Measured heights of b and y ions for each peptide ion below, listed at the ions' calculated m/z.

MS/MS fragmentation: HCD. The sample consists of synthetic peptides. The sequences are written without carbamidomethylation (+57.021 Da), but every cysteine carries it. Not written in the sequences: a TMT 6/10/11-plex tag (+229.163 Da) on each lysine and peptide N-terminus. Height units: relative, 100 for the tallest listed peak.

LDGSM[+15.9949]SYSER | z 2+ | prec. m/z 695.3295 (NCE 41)
175.119 <100> = y1
304.162 <14> = y2
343.254 <33> = b1
391.194 <10> = y3
458.281 <67> = b2
515.303 <15> = b3
554.257 <28> = y4
602.335 <37> = b4
641.289 <37> = y5
749.370 <5> = b5
836.402 <4> = b6
932.378 <2> = y8

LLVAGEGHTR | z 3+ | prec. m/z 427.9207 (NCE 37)
175.119 <22> = y1
207.116 <9> = y3^2+
235.627 <8> = y4^2+
276.167 <13> = y2
300.148 <2> = y5^2+
328.659 <6> = y6^2+
343.254 <60> = b1
413.226 <7> = y3
456.338 <100> = b2
470.247 <35> = y4
555.407 <46> = b3
599.290 <9> = y5
626.444 <9> = b4
656.311 <31> = y6
683.465 <10> = b5
727.348 <23> = y7
812.508 <1> = b6
826.417 <2> = y8

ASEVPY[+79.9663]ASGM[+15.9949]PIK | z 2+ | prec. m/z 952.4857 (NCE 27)
301.207 <9> = b1
376.276 <22> = y1
388.239 <4> = b2
489.360 <1> = y2
517.282 <31> = b3
586.413 <24> = y3
616.350 <100> = b4
644.814 <5> = y9^2+
713.403 <1> = b5
733.448 <1> = y4
790.469 <3> = y5
877.501 <3> = y6
948.539 <2> = y7
956.433 <2> = b6
1027.470 <3> = b7
1114.502 <1> = b8
1171.523 <1> = b9
1288.621 <39> = y9
1318.559 <7> = b10
1387.689 <6> = y10
1528.696 <5> = b12

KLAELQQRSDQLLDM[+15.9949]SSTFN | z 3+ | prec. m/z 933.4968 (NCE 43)
133.061 <63> = y1
280.129 <40> = y2
294.218 <14> = b1^2+
350.760 <16> = b2^2+
381.177 <3> = y3
386.278 <20> = b3^2+
450.800 <48> = b4^2+
507.342 <19> = b5^2+
571.371 <24> = b6^2+
587.428 <40> = b1
635.400 <12> = b7^2+
713.451 <8> = b8^2+
756.967 <3> = b9^2+
771.549 <11> = b3
814.480 <100> = b10^2+
878.510 <55> = b11^2+
900.592 <20> = b4
935.052 <27> = b12^2+
991.594 <10> = b13^2+
1013.676 <10> = b5
1049.107 <48> = b14^2+
1141.734 <6> = b6
1269.793 <4> = b7